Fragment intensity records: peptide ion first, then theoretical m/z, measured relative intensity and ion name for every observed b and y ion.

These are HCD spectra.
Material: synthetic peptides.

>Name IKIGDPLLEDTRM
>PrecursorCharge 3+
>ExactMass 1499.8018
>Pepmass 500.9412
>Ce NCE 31
651.277 = 999 <y5+>
764.361 = 779 <y6+>
407.207 = 659 <y3+>
737.456 = 649 <b7+>
522.234 = 460 <y4+>
624.372 = 300 <b6+>
312.689 = 210 <b6++>
527.319 = 190 <b5+>
382.684 = 100 <y6++>
850.540 = 70 <b8+>
150.058 = 60 <y1+>
242.186 = 60 <b2+>
369.231 = 60 <b7++>
487.752 = 60 <y8++>
306.159 = 40 <y2+>
425.773 = 40 <b8++>
694.366 = 30 <y12++>
877.445 = 30 <y7+>
264.163 = 20 <b5++>
412.292 = 20 <b4+>
630.319 = 20 <y11++>
974.498 = 20 <y8+>
355.270 = 10 <b3+>

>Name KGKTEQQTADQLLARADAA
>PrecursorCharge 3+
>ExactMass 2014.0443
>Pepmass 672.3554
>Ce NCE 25
672.367 = 999 <b6+>
687.378 = 300 <y7+>
574.294 = 180 <y6+>
664.844 = 180 <b12++>
544.273 = 150 <b10++>
608.302 = 140 <b11++>
800.462 = 140 <y8+>
928.521 = 100 <y9+>
927.987 = 70 <b17++>
721.386 = 60 <b13++>
1043.548 = 60 <y10+>
486.759 = 50 <b9++>
503.257 = 50 <y5+>
161.092 = 40 <y2+>
451.241 = 30 <b8++>
870.474 = 30 <b16++>
963.506 = 30 <b18++>
400.717 = 20 <b7++>
756.904 = 20 <b14++>
834.955 = 20 <b15++>
943.982 = 20 <y18++>
972.511 = 20 <b9+>
1087.538 = 20 <b10+>
1114.585 = 20 <y11+>
1215.633 = 20 <y12+>
314.219 = 10 <b3+>
344.193 = 10 <y7++>
464.764 = 10 <y9++>
901.474 = 10 <b8+>

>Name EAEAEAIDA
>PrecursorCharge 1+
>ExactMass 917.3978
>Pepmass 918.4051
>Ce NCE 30
201.087 = 999 <b2+>
601.246 = 839 <b6+>
330.130 = 709 <b3+>
401.167 = 709 <b4+>
530.209 = 579 <b5+>

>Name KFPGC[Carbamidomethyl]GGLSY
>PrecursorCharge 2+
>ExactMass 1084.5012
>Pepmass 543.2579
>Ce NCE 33
182.081 = 999 <y1+>
269.113 = 809 <y2+>
817.403 = 410 <b8+>
810.345 = 340 <y8+>
704.318 = 270 <b7+>
904.435 = 240 <b9+>
276.171 = 200 <b2+>
352.663 = 40 <b7++>
452.721 = 40 <b9++>
496.240 = 40 <y5+>
647.297 = 40 <b6+>
590.276 = 30 <b5+>
324.152 = 20 <b6++>
373.223 = 20 <b3+>
409.205 = 20 <b8++>
713.292 = 20 <y7+>
382.197 = 10 <y3+>

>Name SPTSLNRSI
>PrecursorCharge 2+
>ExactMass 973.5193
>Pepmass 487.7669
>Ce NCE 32
790.442 = 999 <y7+>
689.394 = 909 <y6+>
602.362 = 370 <y5+>
489.278 = 350 <y4+>
444.251 = 340 <y8++>
185.092 = 320 <b2+>
286.140 = 70 <b3+>
375.235 = 50 <y3+>
378.704 = 40 <b7++>
887.495 = 40 <y8+>
132.102 = 20 <y1+>
219.134 = 20 <y2+>
373.172 = 20 <b4+>
422.220 = 20 <b8++>
756.400 = 20 <b7+>
301.685 = 10 <y5++>

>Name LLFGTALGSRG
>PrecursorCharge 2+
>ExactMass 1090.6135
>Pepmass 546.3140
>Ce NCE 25
865.453 = 999 <y9+>
227.175 = 529 <b2+>
718.384 = 460 <y8+>
433.230 = 270 <y9++>
376.194 = 250 <y4+>
489.278 = 200 <y5+>
560.315 = 190 <y6+>
661.363 = 140 <y7+>
374.244 = 60 <b3+>
489.772 = 60 <y10++>
978.537 = 60 <y10+>
603.350 = 50 <b6+>
431.265 = 30 <b4+>
319.172 = 20 <y3+>
331.185 = 20 <y7++>
508.798 = 20 <b10++>
532.313 = 20 <b5+>
716.434 = 20 <b7+>

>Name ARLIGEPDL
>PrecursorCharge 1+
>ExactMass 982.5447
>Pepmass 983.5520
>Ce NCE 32
852.457 = 999 <b8+>
640.378 = 813 <b6+>
344.182 = 346 <y3+>
228.146 = 120 <b2+>
454.314 = 67 <b4+>
341.230 = 53 <b3+>
511.335 = 53 <b5+>
247.129 = 27 <y2+>
643.330 = 27 <y6+>
737.430 = 27 <b7+>

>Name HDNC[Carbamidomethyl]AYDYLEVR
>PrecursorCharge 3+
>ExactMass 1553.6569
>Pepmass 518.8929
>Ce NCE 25
598.204 = 999 <b5+>
794.404 = 839 <y6+>
516.314 = 629 <y4+>
403.230 = 549 <y3+>
679.377 = 549 <y5+>
876.294 = 500 <b7+>
527.167 = 410 <b4+>
957.468 = 390 <y7+>
274.187 = 200 <y2+>
299.606 = 170 <b5++>
1039.357 = 150 <b8+>
264.087 = 140 <b4++>
761.267 = 140 <b6+>
340.192 = 100 <y5++>
367.136 = 70 <b3+>
175.119 = 50 <y1+>
258.661 = 50 <y4++>
479.237 = 40 <y7++>
438.651 = 30 <b7++>
253.093 = 20 <b2+>
381.137 = 10 <b6++>

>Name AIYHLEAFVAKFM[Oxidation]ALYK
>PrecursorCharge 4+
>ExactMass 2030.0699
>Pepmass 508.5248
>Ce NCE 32
561.969 = 999 <y14+++>
616.324 = 889 <y15+++>
773.921 = 829 <y13++>
788.401 = 799 <y6+>
494.270 = 789 <y8++>
543.804 = 629 <y9++>
617.339 = 619 <y10++>
310.176 = 609 <y2+>
798.414 = 579 <b7+>
147.113 = 519 <y1+>
727.377 = 500 <b6+>
987.533 = 460 <y8+>
458.752 = 440 <y7++>
185.128 = 430 <b2+>
916.496 = 350 <y7+>
652.857 = 310 <y11++>
717.378 = 270 <y12++>
842.450 = 230 <y14++>
485.251 = 220 <b4+>
598.335 = 200 <b5+>
641.333 = 190 <y5+>
945.483 = 160 <b8+>
769.397 = 140 <b13++>
394.704 = 50 <y6++>
423.260 = 40 <y3+>
558.298 = 40 <b10++>
654.018 = 40 <y16+++>
473.245 = 30 <b8++>

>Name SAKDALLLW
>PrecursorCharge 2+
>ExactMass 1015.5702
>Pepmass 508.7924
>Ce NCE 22
812.488 = 999 <b8+>
205.097 = 979 <y1+>
699.404 = 729 <b7+>
318.181 = 500 <y2+>
586.320 = 130 <b6+>
406.747 = 80 <b8++>
350.205 = 50 <b7++>
431.265 = 40 <y3+>
858.508 = 40 <y7+>
473.235 = 30 <b5+>
159.076 = 20 <b2+>
402.198 = 20 <b4+>

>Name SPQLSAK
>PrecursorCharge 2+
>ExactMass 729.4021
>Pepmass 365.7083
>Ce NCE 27
322.192 = 999 <y6++>
546.325 = 310 <y5+>
418.266 = 200 <y4+>
147.113 = 170 <y1+>
305.182 = 140 <y3+>
643.377 = 130 <y6+>
185.092 = 110 <b2+>
218.150 = 60 <y2+>
313.151 = 30 <b3+>
426.235 = 30 <b4+>